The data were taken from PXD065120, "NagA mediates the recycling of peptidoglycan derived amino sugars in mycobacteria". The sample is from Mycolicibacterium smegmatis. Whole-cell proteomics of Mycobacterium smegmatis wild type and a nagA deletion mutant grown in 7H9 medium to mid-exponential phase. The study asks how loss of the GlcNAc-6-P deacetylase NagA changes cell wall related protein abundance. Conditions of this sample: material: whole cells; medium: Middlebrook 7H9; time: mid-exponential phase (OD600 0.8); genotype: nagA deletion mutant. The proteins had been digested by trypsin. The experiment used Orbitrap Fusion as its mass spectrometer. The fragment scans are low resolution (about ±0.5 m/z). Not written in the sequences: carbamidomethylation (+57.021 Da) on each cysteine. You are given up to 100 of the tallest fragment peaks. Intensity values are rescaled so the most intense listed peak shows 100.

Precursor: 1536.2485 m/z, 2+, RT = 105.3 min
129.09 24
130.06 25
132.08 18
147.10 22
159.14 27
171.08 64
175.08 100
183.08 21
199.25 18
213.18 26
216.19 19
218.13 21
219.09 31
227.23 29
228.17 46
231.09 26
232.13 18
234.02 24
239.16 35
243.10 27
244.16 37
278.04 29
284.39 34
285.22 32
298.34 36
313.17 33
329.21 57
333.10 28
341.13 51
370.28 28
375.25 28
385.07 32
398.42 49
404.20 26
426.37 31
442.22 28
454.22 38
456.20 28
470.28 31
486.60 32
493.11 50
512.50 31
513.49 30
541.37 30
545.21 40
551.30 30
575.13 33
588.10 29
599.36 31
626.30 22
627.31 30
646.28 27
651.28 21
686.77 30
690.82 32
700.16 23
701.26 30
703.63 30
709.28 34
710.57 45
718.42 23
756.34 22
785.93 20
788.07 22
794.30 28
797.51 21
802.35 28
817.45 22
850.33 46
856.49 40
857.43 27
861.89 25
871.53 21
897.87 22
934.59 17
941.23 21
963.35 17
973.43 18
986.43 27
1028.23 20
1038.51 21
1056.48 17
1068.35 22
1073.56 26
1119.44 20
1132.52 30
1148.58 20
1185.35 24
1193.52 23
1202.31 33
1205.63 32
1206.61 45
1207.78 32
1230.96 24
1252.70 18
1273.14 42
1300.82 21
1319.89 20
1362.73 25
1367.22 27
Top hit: AVLGLGTGWFELEHDQLGYEFGTFTQR [99%]
Mods: none | Formula: C142H203N35O42 | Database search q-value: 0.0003 | Precursor neutral mass: 3070.482 Da
Ion assignments: {"159.14": "immonium W", "171.08": "b2", "175.08": "y1", "284.39": "b3", "341.13": "b4", "404.20": "y3", "454.22": "b5", "551.30": "y4", "651.28": "b8-H2O", "709.28": "y6", "856.49": "y7", "857.43": "y7 13C", "1148.58": "y9", "1202.31": "y19(2+)", "1205.63": "y10"}